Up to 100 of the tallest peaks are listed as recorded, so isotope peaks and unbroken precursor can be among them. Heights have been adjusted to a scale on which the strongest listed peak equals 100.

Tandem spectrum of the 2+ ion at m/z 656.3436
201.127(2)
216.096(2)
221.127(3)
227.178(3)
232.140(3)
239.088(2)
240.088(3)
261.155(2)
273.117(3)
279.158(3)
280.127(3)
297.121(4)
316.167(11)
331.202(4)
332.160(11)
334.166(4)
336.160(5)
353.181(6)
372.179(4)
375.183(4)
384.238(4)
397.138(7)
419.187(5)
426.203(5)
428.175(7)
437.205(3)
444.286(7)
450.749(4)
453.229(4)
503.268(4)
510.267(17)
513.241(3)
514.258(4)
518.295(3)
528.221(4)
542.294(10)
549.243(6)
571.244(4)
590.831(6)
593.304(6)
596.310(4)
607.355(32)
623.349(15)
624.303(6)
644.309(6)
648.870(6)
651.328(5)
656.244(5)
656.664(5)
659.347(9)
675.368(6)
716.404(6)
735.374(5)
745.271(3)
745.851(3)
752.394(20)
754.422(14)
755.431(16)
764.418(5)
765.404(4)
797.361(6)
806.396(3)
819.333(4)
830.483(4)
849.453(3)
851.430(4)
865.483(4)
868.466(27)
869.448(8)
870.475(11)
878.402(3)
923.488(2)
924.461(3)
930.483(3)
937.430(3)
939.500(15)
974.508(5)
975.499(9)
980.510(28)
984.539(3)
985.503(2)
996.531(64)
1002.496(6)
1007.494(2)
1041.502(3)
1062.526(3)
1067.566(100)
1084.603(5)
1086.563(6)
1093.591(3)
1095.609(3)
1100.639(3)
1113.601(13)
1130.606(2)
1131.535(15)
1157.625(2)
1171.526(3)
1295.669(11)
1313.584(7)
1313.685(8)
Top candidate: MIAGANFYIVGR
Match confidence: probable, 90%
Precursor mass error: -6.0 ppm | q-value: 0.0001 | Source protein: Bifunctional 3'-phosphoadenosine 5'-phosphosulfate synthase 2 (PAPSS2, O95340) | Position in protein: 501-512 | Measured neutral mass: 1310.673 Da | Order not fixed by the main ion series: G11-R12
Identified fragments: 232.140 y2 | 331.202 y3 | 444.286 y4 | 607.355 y5 | 754.422 y6 | 868.466 y7 | 939.500 y8 | 996.531 y9 | 1067.566 y10 | 590.831 y11^2 | 316.167 b3 | 851.430 y7-NH3 | 1062.526 b10-H2O

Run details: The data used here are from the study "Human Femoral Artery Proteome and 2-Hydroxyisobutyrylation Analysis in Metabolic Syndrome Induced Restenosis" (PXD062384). The sample was obtained from Homo sapiens. The protease used was trypsin. MS instrument: timsTOF Pro. Fragment m/z values are singly charged equivalents where a charge could be assigned, and as recorded otherwise.